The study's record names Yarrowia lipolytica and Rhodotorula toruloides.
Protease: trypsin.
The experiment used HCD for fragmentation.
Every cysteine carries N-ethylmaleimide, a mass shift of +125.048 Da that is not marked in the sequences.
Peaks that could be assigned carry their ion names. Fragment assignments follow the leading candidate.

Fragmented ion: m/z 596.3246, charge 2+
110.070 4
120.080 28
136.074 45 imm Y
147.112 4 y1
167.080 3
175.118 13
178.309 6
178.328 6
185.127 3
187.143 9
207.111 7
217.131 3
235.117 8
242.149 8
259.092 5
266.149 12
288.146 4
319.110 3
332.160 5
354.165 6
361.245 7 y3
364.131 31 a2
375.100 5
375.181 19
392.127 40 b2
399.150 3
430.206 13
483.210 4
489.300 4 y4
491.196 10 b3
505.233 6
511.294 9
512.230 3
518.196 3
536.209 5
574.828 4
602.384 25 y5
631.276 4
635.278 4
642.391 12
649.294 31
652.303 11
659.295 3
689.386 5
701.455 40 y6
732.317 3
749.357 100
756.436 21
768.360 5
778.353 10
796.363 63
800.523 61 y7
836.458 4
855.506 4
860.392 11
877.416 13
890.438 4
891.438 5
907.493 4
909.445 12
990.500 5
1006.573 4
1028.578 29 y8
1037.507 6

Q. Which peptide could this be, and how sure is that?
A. YCVVLQTLK
Confidence in the match: 0.99
Likely also present: HPADDIFIQPFNTDR (3+), giving 175.118 is y1, 235.117 is b2, 505.233 is y4, 536.209 is b5, 649.294 is b6, 652.303 is y5, 749.357 is y6, 796.363 is b7, 877.416 is y7, 909.445 is b8, 990.500 is y8, 1037.507 is b9